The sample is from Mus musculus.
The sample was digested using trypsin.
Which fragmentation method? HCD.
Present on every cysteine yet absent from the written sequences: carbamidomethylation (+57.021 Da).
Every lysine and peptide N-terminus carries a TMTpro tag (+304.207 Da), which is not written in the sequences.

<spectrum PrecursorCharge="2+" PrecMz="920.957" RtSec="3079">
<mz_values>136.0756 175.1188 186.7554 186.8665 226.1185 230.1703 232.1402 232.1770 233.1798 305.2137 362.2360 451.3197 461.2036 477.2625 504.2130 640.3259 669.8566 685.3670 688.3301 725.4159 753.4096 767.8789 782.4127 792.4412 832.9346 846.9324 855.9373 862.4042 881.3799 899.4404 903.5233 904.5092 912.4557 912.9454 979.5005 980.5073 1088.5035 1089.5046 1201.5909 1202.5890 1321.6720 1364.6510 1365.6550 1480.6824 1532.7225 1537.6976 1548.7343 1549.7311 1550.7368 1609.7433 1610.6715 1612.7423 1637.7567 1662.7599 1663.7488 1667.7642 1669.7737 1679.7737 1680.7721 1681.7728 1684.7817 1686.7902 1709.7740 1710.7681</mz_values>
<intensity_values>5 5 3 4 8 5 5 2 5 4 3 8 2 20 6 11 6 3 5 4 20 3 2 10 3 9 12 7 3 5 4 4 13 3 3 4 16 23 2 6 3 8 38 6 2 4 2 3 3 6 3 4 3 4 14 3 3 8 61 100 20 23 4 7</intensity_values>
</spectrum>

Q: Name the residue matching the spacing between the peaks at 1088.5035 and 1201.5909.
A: The spacing comes out at 113.0874. That corresponds to leucine or isoleucine (L/I), residue mass 113.0841.

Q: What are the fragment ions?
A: [(504.2130, "y4"), (862.4042, "y7 +TTR"), (1088.5035, "y9 +PE"), (1201.5909, "y10 +L"), (1364.6510, "y11 +Y"), (362.2360, "b1 +G"), (477.2625, "b2 +D"), (640.3259, "b3 +Y"), (753.4096, "b4 +L"), (979.5005, "b6 +PE"), (725.4159, "a4"), (136.0756, "imm. Y"), (305.2137, "cleaved tag")]

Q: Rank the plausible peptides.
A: GDYLPETTRPQEM
Est. probability: 99%

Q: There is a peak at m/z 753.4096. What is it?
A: m/z 753.4096 is assigned as b4, that is, the first 4 residues (GDYL), charge 1+.